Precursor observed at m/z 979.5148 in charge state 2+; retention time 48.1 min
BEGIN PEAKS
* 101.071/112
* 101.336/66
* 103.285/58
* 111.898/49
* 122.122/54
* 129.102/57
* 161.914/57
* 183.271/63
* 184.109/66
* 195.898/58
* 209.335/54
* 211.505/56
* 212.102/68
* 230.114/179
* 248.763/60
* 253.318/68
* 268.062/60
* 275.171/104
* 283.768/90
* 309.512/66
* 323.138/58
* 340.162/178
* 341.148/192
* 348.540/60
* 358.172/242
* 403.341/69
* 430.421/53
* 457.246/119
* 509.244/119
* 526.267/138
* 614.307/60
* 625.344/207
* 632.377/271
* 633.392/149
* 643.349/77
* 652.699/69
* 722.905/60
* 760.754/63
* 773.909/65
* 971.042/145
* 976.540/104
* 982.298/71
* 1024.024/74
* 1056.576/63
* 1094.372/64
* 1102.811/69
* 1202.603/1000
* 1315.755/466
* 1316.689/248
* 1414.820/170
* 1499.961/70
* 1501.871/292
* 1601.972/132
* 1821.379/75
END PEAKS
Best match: QTQVSVLPEGGETPLFKQ
How sure: 90%
Mods: none; Formula: C87H140N22O29; Calculated monoisotopic mass: 1957.0157 Da; Source protein: Gelsolin (GSN, P06396); Residues: 374-391; Taxon: Homo sapiens; Neutral mass: 1957.015 Da; Order taken from the database: Q1-T2, S5-V6, P8-T13, P14-F16, K17-Q18
Labelled peaks: y11 1202.60 | y5 632.38 | b3 358.17 | b3-NH3 341.15 | b2 230.11 | b3-H2O 340.16 | b5-H2O 526.27 | b4 457.25 | a1 101.07 | y2 275.17 | b6 643.35 | b2-H2O 212.10

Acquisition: Sample organism: Homo sapiens. The experiment used HCD for fragmentation.